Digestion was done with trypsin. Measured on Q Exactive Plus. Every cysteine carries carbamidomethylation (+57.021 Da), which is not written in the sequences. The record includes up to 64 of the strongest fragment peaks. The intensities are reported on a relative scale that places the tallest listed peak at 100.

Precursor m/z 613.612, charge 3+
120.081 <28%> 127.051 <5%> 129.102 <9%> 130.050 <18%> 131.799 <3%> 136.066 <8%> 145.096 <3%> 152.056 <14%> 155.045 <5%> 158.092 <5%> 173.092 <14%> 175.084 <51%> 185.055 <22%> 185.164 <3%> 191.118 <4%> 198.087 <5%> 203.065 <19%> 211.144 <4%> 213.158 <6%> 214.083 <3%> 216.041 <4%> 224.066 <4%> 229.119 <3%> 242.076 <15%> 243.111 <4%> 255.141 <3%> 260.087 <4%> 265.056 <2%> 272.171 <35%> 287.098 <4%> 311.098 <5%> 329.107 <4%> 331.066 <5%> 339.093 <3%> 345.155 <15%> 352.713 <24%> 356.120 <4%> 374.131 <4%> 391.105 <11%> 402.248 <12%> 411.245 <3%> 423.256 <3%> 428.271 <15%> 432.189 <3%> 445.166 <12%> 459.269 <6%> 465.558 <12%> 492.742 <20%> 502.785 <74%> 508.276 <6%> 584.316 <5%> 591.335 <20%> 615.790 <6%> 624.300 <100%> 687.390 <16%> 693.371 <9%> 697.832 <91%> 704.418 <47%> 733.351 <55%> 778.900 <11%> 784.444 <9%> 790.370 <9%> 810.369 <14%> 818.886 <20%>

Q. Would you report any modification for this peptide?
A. Yes, this peptide has phosphorylation on Y7.

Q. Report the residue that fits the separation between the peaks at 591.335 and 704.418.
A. The peaks are 113.083 apart, matching leucine or isoleucine (L/I) with residue mass 113.084.

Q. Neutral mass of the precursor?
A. With 1.00728 as the proton mass, (m/z − 1.00728) × 3 = 1837.814 Da.

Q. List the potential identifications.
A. DSGNAFY[+79.9663]SNVLYRPR
How sure: 99%

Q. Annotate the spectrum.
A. y2 (272.17), y3 (428.27), y4 (591.34), y5 (704.42), y5^2 (352.71), y6^2 (402.25), y7^2 (459.27), y8^2 (502.79), y9^2 (624.30), y10^2 (697.83), y11^2 (733.35), y12^2 (790.37), y13^2 (818.89), b2 (203.07), b3 (260.09), b4 (374.13), b5 (445.17), y1-NH3 (158.09), y2-NH3 (255.14), y3-NH3 (411.25), y5-NH3 (687.39), y9-NH3^2 (615.79), y13-NH3^2 (810.37), b2-H2O (185.06), b3-H2O (242.08), b4-H2O (356.12), int VL-CO (185.16), int VL (213.16), int GNA (243.11), int Y[+79.9663]S (331.07), int FY[+79.9663] (391.11), immonium F (120.08), immonium Y(ph) (216.04)